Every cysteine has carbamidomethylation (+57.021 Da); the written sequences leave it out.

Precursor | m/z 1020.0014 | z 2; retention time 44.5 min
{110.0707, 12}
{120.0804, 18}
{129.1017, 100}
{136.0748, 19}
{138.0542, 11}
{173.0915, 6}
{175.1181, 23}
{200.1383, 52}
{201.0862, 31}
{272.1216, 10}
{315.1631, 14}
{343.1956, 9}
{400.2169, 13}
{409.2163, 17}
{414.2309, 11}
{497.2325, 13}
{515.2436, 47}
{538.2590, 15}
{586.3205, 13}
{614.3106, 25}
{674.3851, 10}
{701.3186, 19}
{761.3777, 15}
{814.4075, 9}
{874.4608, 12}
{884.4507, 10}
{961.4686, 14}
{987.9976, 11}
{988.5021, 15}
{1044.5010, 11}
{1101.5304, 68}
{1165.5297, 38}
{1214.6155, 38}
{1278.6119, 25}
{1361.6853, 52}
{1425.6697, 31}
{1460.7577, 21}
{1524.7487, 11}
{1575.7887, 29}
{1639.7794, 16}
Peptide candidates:
1. AEAKDVFLGM(+15.99)FLYEYAR | 0.99
PTMs: oxidation on M10
Calculated mass: 2037.9870 Da
Precursor error: +0.6 ppm
Share of listed intensity explained: 80%
Backbone bonds with an ion: 13 of 16
Source protein: Albumin (ALB, P02768)
Protein's organism: Homo sapiens
Neutral mass: 2037.988 Da
Order not fixed by the main ion series: A1-E2, G9-M10, Y15-A16
Marked peaks: immonium F (120.0804), immonium Y (136.0748), a2 (173.0915), y1 (175.1181), internal AK (200.1383), b2 (201.0862), b3 (272.1216), internal AKD (315.1631), internal KDV (343.1956), b4 (400.2169), y3 (409.2163), internal AKDV (414.2309), b5-18 (497.2325), b5 (515.2436), y4 (538.2590), a6 (586.3205), b6 (614.3106), y5 (701.3186), b7 (761.3777), y6 (814.4075), b8 (874.4608), y7 (961.4686), parent-64^2+ (987.9976), parent-64^2+ isotope (988.5021), y9-64 (1101.5304), y9 (1165.5297), y10-64 (1214.6155), y10 (1278.6119), y11-64 (1361.6853), y11 (1425.6697), y12-64 (1460.7577), y12 (1524.7487), y13 (1639.7794)

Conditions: The sample comes from Homo sapiens. Recorded for this sample: material: urine; clinical group: healthy; extract: protein fraction (ultrafiltration retentate, digested); fraction: fraction 7-9; method: LC-MS/MS, Q Exactive. Fragmentation by HCD.